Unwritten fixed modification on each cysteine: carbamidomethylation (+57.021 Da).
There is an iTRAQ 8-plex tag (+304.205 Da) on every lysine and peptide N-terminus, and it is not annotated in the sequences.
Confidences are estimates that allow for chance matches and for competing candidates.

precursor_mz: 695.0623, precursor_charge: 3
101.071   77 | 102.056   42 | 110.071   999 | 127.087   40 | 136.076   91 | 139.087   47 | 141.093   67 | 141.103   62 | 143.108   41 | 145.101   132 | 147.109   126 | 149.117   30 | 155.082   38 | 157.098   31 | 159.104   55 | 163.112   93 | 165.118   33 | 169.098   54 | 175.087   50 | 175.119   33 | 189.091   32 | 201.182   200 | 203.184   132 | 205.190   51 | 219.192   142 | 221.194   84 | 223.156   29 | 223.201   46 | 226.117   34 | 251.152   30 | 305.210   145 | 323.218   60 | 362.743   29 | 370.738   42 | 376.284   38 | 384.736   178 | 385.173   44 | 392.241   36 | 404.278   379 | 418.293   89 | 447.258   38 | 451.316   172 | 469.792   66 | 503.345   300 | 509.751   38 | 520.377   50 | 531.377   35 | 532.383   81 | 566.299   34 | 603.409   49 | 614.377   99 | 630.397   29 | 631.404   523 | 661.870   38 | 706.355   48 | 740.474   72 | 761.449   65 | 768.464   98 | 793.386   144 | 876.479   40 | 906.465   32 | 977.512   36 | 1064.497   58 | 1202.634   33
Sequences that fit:
#1 VVQHLGPATDFYK (secure)
Modified residues: only the fixed ones | Elemental formula: C83[13C]14H151N23[15N]2O25 | Calculated monoisotopic mass: 2082.1723 Da | Backbone bonds with an ion: 11 of 12 | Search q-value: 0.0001
Peak annotations:
101.07: immonium Q
110.07: immonium H
127.09: internal GP-CO
136.08: immonium Y
141.10: internal PA-CO
155.08: internal GP
169.10: internal PA
226.12: internal GPA
305.21: whole tag
376.28: a1
384.74: b4^2
385.17: internal PATD
404.28: b1
451.32: y1
469.79: b6^2
503.35: b2
603.41: a3
614.38: y2
631.40: b3
661.87: b10^2
740.47: a4
761.45: y3
768.46: b4
876.48: y4
977.51: y5
1202.63: y8

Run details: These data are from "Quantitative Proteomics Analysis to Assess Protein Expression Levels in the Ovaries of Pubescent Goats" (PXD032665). The sample comes from Capra hircus. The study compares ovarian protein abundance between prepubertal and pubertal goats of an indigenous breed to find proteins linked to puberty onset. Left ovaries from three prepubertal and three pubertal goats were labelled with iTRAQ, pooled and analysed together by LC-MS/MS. The protein sample was treated with trypsin for digestion. The experiment used Q Exactive HF as its mass spectrometer.